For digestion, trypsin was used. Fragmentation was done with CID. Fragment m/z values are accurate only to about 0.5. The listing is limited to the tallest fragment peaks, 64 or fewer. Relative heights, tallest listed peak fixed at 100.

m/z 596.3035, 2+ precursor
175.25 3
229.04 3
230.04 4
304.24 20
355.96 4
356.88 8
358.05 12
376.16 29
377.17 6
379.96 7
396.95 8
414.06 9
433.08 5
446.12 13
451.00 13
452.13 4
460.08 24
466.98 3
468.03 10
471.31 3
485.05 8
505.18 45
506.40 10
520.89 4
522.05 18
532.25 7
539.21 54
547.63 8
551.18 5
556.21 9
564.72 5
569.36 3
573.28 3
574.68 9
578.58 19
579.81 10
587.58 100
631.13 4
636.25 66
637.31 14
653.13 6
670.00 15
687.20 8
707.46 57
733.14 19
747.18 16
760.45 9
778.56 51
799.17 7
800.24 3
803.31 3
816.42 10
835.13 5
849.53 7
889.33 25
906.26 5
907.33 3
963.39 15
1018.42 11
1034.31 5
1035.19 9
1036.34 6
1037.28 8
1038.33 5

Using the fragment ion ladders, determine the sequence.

The precursor at m/z 596.3035, charge 2+, has a neutral mass of 1190.592 Da.

y series (read from the C-terminus; start 19.018, water plus a proton):
y1 376.16: +357.14 = K(+229.16)
y2 505.18: +129.02 = E
y3 636.25: +131.07 = M
y4 707.46: +71.21 = A
y5 778.56: +71.10 = A
y ion 963.39: +184.83 = maybe A + N, or G + Q; order not shown
Going from the last y ion to the whole peptide (MH+): 228.21 = maybe D + L/I, or E + V, or M + P, or N + N; order not shown

Reading the b ions from the N-terminus, with a proton (1.007) as the start:
b2 229.04: +228.03 = maybe D + L/I, or E + V, or M + P, or N + N; order not shown
b ion 414.06: +185.02 = maybe A + N, or G + Q; order not shown
b ion 485.05: +70.99 = A
b ion 556.21: +71.16 = A
b ion 687.20: +130.99 = M
Remaining mass between the last b ion and MH+ - H2O: 486.39 = maybe E + K(+229.16); order not shown

These steps get as far as (228.03 Da)(185.02 Da)AAMEK(tmt), leaving the gaps open.

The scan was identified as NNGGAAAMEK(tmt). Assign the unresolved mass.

228.03 = NN (calculated 228.086)
185.02 = GGA (calculated 185.080)
Calculated mass 1190.592 Da; observed 1190.592 Da.

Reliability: 99%
Assigned peaks:
- precursor-H2O++, 587.58
- y3, 636.25
- y4, 707.46
- y9++, 539.21
- y5, 778.56
- y2, 505.18
- y1, 376.16
- y7-NH3, 889.33
- y8, 963.39
- y3 iso1, 637.31
- b6-NH3, 468.03
- b7, 556.21
- b5, 414.06
- b8, 687.20
- b6, 485.05
- b5-NH3, 396.95
- b9-NH3, 799.17
- y1 iso1, 377.17
- b9-NH3 iso1, 800.24
- b2, 229.04